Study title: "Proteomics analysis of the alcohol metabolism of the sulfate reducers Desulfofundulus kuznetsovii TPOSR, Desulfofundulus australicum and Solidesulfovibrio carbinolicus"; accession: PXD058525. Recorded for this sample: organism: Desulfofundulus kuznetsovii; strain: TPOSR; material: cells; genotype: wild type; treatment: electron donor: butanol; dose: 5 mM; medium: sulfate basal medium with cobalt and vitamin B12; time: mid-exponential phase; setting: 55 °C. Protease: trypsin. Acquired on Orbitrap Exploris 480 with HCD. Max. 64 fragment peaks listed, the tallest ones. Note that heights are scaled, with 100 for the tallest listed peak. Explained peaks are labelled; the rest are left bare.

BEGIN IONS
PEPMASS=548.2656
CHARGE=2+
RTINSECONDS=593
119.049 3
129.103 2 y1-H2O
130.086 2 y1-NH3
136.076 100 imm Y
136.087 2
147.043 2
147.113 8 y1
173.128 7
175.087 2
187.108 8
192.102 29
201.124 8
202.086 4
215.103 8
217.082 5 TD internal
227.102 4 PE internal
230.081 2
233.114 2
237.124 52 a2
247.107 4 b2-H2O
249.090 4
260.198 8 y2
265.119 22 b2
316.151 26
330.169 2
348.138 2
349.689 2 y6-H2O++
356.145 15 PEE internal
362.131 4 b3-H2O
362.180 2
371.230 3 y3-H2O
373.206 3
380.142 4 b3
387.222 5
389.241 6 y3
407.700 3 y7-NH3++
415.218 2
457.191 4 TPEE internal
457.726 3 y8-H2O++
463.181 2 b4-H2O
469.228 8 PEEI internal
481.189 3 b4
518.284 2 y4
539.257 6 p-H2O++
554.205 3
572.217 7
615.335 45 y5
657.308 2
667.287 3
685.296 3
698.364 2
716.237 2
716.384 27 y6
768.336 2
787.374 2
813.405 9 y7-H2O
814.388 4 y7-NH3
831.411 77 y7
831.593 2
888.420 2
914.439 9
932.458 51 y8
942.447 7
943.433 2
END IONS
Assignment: YTDTPEEIK 99%
Error: +3.2 ppm | Intensity explained: 74% | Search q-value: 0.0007 | From protein: Formate--tetrahydrofolate ligase (fhs, A0A1M6DXT7) | Location: 411-419 | Neutral mass: 1094.517 Da | Cleavage: one end was not made by the enzyme